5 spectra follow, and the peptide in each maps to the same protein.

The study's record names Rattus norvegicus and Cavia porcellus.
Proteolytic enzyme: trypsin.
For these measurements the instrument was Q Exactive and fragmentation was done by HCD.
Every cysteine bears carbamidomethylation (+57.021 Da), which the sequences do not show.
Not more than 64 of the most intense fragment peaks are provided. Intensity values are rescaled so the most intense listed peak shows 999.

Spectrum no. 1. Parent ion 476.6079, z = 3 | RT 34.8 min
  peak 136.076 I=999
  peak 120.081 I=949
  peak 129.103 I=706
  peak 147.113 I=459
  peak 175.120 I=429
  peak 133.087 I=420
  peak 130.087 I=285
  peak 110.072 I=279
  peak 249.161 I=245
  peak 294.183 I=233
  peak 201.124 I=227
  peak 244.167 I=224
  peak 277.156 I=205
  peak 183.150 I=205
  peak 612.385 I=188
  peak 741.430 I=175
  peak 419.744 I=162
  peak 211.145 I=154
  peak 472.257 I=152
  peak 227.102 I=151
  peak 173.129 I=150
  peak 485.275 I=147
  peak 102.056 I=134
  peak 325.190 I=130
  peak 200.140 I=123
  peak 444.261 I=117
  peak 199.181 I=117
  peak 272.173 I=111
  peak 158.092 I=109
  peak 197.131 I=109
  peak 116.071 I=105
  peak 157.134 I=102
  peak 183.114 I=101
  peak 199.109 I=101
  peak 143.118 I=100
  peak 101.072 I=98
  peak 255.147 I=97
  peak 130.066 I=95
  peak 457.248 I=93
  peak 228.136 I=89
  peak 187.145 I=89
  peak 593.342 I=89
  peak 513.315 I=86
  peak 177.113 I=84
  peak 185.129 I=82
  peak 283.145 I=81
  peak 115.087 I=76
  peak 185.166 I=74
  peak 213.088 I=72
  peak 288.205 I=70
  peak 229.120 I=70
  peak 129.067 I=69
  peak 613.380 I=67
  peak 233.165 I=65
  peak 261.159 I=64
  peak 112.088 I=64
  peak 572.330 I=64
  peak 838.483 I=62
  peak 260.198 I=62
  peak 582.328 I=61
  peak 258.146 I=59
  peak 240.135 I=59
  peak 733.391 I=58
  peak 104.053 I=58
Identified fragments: 147.113 is y1, 294.183 is y2, 457.248 is y3, 733.391 is y5, 485.275 is b4, 582.328 is b5, 129.103 is y1-H2O, 130.087 is y1-NH3, 277.156 is y2-NH3, 240.135 is b2-NH3, 101.072 is imm Q, 102.056 is imm E, 120.081 is imm F, 136.076 is imm Y
Candidate peptides: {"KQVEPLYLYFK": 0.99}

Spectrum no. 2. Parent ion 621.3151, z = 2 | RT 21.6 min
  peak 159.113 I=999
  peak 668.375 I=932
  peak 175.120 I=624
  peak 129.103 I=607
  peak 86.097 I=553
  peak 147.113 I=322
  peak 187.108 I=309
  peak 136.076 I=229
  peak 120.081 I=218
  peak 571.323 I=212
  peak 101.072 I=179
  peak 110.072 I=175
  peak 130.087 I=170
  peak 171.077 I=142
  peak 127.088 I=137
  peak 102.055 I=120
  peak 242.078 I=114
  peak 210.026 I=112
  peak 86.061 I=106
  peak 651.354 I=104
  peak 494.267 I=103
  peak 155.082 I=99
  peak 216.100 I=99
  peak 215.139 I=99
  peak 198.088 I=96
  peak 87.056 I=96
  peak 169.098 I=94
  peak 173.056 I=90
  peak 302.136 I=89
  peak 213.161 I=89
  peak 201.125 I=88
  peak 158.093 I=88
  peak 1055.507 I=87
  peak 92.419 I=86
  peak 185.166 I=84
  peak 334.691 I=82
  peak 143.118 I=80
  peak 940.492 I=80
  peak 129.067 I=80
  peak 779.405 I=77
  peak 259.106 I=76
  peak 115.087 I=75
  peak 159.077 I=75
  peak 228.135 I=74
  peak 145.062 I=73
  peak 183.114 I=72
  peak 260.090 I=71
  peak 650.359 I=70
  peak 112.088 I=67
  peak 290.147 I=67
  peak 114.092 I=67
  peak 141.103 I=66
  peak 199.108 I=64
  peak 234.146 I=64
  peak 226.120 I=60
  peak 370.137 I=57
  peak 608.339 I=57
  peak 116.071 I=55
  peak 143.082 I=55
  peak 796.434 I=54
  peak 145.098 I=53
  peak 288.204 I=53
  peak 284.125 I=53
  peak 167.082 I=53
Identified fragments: 175.120 is y1, 290.147 is y2, 571.323 is y5, 668.375 is y6, 334.691 is y6^2, 796.434 is y7, 940.492 is y9, 1055.507 is y10, 187.108 is b2, 302.136 is b3, 158.093 is y1-NH3, 650.359 is y6-H2O, 651.354 is y6-NH3, 779.405 is y7-NH3, 169.098 is b2-H2O, 284.125 is b3-H2O, 159.113 is a2, 145.062 is internal GS, 173.056 is internal DG, 198.088 is internal SQ-H2O, 216.100 is internal SQ, 226.120 is internal QP, 242.078 is internal DGS-H2O, 260.090 is internal DGS, 86.097 is imm L/I, 101.072 is imm Q, 112.088 is imm R-NH3
Candidate peptides: {"SVDGSQPPAIDR": 0.99}

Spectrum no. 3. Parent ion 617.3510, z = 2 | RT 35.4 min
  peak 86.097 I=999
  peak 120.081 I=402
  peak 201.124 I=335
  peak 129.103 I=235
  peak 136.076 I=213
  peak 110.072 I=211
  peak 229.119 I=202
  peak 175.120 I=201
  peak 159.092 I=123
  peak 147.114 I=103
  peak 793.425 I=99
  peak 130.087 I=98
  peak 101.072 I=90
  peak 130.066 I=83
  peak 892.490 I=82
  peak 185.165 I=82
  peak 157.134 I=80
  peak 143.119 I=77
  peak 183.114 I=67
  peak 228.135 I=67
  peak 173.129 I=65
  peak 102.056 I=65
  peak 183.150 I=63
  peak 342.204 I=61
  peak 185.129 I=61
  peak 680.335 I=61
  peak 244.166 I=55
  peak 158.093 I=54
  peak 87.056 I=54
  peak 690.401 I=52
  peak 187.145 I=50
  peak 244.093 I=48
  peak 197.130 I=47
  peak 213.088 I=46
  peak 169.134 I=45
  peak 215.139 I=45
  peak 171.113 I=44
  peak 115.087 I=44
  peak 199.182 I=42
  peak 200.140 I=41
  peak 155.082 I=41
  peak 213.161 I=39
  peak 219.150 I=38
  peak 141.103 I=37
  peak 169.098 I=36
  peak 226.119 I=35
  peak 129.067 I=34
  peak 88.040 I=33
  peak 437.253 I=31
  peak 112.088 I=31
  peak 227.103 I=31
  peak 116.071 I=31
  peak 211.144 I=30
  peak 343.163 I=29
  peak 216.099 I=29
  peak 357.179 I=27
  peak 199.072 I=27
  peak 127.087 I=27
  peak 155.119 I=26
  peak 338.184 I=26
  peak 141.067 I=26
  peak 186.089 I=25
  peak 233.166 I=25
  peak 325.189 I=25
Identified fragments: 175.120 is y1, 338.184 is y2, 437.253 is y3, 680.335 is y5, 793.425 is y6, 892.490 is y7, 229.119 is b2, 342.204 is b3, 158.093 is y1-NH3, 88.040 is a1, 201.124 is a2, 185.165 is internal IV-CO, 200.140 is internal IN-CO, 213.161 is internal IV, 216.099 is internal NE-CO, 228.135 is internal IN, 244.093 is internal NE, 343.163 is internal NEV, 357.179 is internal INE, 86.097 is imm L/I, 87.056 is imm N, 102.056 is imm E, 112.088 is imm R-NH3, 136.076 is imm Y
Candidate peptides: {"DLIVINEVYR": 0.99}

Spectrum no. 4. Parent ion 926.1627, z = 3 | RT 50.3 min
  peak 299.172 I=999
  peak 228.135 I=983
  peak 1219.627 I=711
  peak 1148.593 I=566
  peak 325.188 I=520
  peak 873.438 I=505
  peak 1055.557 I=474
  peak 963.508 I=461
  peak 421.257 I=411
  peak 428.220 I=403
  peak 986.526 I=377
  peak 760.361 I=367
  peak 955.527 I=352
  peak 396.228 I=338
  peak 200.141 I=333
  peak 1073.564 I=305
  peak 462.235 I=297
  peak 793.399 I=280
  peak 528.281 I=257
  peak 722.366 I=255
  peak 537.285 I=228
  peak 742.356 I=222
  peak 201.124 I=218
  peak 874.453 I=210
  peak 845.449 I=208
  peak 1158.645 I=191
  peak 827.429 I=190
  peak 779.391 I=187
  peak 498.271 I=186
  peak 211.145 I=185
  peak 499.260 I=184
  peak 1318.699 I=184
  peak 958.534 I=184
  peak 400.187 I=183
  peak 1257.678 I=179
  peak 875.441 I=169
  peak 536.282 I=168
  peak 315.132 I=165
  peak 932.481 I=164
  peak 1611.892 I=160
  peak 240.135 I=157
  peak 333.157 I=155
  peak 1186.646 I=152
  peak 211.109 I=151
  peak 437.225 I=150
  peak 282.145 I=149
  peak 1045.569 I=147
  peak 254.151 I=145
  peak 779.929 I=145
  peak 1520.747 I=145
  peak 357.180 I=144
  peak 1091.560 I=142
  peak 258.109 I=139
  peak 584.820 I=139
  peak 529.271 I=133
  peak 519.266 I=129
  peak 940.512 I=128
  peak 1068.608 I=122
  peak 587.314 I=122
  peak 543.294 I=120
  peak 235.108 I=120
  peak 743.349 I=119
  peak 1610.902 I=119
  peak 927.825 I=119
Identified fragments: 421.257 is y3, 536.282 is y4, 722.366 is y5, 793.399 is y6, 963.508 is y8, 1091.560 is y9, 1148.593 is y10, 1219.627 is y11, 1318.699 is y12, 400.187 is b3, 760.361 is b7, 873.438 is b8, 437.225 is b8^2, 986.526 is b9, 1073.564 is b10, 537.285 is b10^2, 1186.646 is b11, 1257.678 is b12, 519.266 is y4-NH3, 742.356 is b7-H2O, 428.220 is b8-H2O^2, 1055.557 is b10-H2O, 528.281 is b10-H2O^2, 584.820 is b11-H2O^2, 845.449 is a8, 958.534 is a9, 1045.569 is a10, 1158.645 is a11, 201.124 is internal IS, 228.135 is internal VAG, 299.172 is internal QGL, 315.132 is internal QDA
Candidate peptides: {"RQDATSTIISIASNVAGQGLAWDFVR": 0.99}

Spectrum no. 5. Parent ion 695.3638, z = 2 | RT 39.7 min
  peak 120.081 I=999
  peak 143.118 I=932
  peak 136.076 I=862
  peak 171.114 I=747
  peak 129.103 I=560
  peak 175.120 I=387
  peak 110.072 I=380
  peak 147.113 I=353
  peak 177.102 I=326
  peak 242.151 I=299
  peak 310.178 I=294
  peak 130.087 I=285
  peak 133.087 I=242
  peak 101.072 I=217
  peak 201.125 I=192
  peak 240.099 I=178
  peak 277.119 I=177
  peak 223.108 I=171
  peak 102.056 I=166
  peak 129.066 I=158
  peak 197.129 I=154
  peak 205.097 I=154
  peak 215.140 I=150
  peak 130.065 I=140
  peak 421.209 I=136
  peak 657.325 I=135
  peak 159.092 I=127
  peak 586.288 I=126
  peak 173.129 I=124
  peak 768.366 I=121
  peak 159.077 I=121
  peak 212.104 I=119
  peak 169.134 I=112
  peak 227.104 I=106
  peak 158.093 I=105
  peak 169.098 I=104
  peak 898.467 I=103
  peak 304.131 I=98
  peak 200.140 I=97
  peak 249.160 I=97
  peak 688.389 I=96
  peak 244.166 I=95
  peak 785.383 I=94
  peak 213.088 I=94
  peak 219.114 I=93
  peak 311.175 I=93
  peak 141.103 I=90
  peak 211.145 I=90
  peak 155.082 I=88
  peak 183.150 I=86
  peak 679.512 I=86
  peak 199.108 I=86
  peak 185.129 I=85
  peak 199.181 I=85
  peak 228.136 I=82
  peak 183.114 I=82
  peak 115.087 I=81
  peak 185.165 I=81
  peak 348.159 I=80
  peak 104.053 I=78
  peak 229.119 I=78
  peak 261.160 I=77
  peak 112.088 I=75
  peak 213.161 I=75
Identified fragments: 147.113 is y1, 310.178 is y2, 586.288 is y4, 657.325 is y5, 785.383 is y6, 898.467 is y7, 171.114 is b2, 242.151 is b3, 129.103 is y1-H2O, 130.087 is y1-NH3, 421.209 is y3-H2O, 768.366 is y6-NH3, 311.175 is b4-H2O, 143.118 is a2, 159.077 is internal AS, 185.129 is internal LA, 219.114 is internal AF, 277.119 is internal FE, 348.159 is internal AFE, 101.072 is imm Q, 102.056 is imm E, 120.081 is imm F, 136.076 is imm Y
Candidate peptides: {"GLASYLQAFEYK": 0.99}

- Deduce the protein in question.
  Aminopeptidase (ANPEP, H0UYQ6, Cavia porcellus).

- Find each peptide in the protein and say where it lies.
  SVDGSQPPAIDR (140-151), DLIVINEVYR (432-441), GLASYLQAFEYK (498-509), KQVEPLYLYFK (725-735), RQDATSTIISIASNVAGQGLAWDFVR (857-882).

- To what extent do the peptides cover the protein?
  Of the 968 residues in the protein, the peptides cover 71, or 7%.